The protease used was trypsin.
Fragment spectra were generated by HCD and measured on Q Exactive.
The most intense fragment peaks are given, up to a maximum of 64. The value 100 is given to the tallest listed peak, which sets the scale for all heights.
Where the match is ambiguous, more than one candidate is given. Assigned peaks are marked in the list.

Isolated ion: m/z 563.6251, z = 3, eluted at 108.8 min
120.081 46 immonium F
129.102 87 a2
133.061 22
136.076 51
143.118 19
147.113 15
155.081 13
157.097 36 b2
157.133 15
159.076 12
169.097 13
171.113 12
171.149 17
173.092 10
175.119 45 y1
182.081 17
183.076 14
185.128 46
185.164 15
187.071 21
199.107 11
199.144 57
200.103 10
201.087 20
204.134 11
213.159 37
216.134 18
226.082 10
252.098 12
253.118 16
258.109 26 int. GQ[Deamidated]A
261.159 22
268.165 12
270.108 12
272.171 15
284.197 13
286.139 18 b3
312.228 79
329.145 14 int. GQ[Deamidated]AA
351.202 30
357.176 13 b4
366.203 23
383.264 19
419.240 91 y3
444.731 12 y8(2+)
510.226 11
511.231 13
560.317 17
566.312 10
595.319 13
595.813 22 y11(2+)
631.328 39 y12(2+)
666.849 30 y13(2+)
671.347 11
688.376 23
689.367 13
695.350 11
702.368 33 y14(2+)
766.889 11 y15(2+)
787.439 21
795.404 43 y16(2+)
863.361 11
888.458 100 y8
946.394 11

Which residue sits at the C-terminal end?
Arginine, i.e. R.

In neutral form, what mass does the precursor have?
The expression (m/z − 1.00728) × 3 evaluates to 1687.853 Da.

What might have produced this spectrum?
VGQ[Deamidated]AAASSKPGSIDPFR
Confidence: 0.99

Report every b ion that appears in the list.
b2, b3 and b4.

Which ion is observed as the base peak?
It is y8 at m/z 888.458: the last 8 residues (PGSIDPFR), charge 1+.